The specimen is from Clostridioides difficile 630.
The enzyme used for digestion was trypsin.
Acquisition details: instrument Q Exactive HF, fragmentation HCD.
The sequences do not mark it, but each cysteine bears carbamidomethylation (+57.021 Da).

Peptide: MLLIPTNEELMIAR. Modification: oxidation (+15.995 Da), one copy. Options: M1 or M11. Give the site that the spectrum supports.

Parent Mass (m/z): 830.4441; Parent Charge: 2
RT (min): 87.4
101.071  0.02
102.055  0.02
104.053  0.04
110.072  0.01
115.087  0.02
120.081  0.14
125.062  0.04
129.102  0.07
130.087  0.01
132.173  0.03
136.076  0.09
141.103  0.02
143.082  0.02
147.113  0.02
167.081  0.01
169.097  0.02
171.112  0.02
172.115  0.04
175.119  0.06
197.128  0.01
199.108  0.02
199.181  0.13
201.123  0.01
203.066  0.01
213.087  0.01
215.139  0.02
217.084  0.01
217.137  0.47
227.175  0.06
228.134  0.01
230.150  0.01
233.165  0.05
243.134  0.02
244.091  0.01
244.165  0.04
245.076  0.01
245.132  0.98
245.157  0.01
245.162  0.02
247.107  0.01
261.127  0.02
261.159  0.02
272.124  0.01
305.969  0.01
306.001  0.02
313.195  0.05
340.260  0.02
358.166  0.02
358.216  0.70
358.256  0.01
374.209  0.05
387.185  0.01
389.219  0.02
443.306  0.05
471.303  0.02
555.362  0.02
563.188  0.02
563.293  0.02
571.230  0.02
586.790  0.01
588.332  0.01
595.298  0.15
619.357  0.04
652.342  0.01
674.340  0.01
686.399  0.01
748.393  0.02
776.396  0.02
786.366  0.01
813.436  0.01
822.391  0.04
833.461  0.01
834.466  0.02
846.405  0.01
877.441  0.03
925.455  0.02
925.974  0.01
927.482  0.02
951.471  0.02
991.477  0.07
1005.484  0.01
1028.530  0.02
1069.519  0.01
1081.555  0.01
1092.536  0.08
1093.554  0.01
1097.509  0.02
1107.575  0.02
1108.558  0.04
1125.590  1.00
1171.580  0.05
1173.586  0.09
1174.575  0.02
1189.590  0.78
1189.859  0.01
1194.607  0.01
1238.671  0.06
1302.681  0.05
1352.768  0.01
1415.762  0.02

The modification is on M11: MLLIPTNEELM(ox)IAR. b2 at 245.132, b3 at 358.216 and y10 at 1189.590: consistent with M11, not with M1.

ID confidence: 99%
Fragment ions: y1 (175.12), y5 (619.36), y6 (748.39), y7 (877.44), y8 (991.48), y9 (1092.54), y10 (1189.59), y10(2+) (595.30), y11 (1302.68), y12 (1415.76), b2 (245.13), b3 (358.22), b4 (471.30), y5-64 (555.36), y10-64 (1125.59), y10-18 (1171.58), y10-17(2+) (586.79), y11-64 (1238.67), a2 (217.14), a4 (443.31), int. PT-28 (171.11), int. PT (199.11), int. LL-28 (199.18), int. EL-28 (215.14), int. LL (227.18), int. EL (243.13), int. NE (244.09), int. LM(ox) (261.13), int. LLI (340.26), int. LM(ox)I (374.21), immonium E (102.06), immonium M (104.05)